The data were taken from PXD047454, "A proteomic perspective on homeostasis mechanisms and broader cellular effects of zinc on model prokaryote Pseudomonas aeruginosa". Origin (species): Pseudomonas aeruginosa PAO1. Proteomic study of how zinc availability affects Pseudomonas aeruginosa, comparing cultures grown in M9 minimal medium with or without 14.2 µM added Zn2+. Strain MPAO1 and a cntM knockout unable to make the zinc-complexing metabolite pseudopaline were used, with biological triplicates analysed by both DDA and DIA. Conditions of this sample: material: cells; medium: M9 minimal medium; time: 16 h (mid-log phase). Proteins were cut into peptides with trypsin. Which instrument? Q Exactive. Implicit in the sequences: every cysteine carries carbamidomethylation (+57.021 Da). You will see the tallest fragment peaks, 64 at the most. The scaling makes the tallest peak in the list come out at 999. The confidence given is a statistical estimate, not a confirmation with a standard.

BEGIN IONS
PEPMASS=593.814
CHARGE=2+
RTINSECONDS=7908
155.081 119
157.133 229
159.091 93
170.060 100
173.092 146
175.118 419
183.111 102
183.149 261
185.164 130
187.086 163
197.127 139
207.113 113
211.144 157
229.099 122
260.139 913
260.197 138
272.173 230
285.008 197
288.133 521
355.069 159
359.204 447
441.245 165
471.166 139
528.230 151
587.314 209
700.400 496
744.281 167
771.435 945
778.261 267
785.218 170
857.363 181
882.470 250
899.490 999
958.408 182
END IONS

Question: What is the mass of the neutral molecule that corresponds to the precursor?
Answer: It comes to 1185.613 Da, via (m/z − 1.00728) × 2.

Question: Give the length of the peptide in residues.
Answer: Length: 10 residues.

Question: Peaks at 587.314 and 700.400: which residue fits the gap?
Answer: Observed 113.086, residue mass 113.084, matched to leucine or isoleucine (L/I).

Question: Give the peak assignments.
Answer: y1 +R (175.12) | y2 +P (272.17) | y3 +S (359.20) | y5 +LD (587.31) | y6 +L (700.40) | y7 +A (771.44) | y8 +Q (899.49) | b2 +TW (288.13) | y8-NH3 (882.47) | y8-H2O++ (441.25) | a2 (260.14) | imm W (159.09)

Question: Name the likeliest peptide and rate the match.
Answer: TWQALLDSPR - 0.99

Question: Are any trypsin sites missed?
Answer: None were missed.

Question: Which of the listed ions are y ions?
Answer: y1, y2, y3, y5, y6, y7 and y8.